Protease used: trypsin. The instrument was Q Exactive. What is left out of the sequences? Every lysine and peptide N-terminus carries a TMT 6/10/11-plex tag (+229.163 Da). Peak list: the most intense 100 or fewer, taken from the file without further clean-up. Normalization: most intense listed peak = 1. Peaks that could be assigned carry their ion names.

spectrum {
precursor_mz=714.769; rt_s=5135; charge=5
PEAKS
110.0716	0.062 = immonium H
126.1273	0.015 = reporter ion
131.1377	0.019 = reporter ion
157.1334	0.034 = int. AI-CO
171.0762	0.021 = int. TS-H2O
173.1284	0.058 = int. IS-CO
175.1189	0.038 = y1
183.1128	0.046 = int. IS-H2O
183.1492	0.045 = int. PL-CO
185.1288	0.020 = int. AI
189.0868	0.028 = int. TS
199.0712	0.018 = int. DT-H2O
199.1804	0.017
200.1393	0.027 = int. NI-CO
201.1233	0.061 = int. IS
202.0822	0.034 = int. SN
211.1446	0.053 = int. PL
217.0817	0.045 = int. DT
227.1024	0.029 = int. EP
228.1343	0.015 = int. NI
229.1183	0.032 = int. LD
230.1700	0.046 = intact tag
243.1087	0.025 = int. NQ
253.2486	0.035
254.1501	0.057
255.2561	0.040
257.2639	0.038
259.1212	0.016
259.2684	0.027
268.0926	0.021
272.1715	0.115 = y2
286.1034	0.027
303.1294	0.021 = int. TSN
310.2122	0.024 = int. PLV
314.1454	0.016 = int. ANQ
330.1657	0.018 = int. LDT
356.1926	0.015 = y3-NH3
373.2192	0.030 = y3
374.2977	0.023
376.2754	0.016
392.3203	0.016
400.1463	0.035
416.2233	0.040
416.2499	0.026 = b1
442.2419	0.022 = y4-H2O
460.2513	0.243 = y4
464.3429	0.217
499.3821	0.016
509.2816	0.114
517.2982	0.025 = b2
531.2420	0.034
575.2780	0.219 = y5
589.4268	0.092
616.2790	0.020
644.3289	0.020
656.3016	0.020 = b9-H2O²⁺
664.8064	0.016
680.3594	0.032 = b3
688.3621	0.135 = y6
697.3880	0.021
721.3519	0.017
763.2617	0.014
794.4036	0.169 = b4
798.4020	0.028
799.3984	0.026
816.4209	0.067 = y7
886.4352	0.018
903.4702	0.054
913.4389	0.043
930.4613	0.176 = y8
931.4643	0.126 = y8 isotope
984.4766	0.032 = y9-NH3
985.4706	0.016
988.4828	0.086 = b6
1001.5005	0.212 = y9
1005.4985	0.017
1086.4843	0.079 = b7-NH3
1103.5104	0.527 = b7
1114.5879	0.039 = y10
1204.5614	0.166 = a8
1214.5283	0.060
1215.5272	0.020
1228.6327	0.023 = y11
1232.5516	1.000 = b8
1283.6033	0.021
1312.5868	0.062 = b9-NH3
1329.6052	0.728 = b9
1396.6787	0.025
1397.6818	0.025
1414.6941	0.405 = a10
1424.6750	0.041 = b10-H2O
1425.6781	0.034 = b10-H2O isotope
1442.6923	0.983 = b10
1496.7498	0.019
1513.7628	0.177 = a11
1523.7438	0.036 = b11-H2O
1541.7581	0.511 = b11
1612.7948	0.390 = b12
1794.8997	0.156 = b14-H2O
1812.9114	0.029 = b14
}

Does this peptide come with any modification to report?
No modifications to list.

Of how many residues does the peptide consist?
30 amino acid residues.

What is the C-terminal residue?
Arginine, i.e. R.

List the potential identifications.
WTYNHGDEPLVAISLLDTSNIANQLDSTPR
Certainty: near certain

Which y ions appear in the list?
y1, y2, y3, y4, y5, y6, y7, y8, y9, y10 and y11.

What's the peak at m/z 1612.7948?
What appears at m/z 1612.7948 is b12, namely the first 12 residues (WTYNHGDEPLVA), charge 1+.

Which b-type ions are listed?
b1, b2, b3, b4, b6, b7, b8, b9, b10, b11, b12 and b14.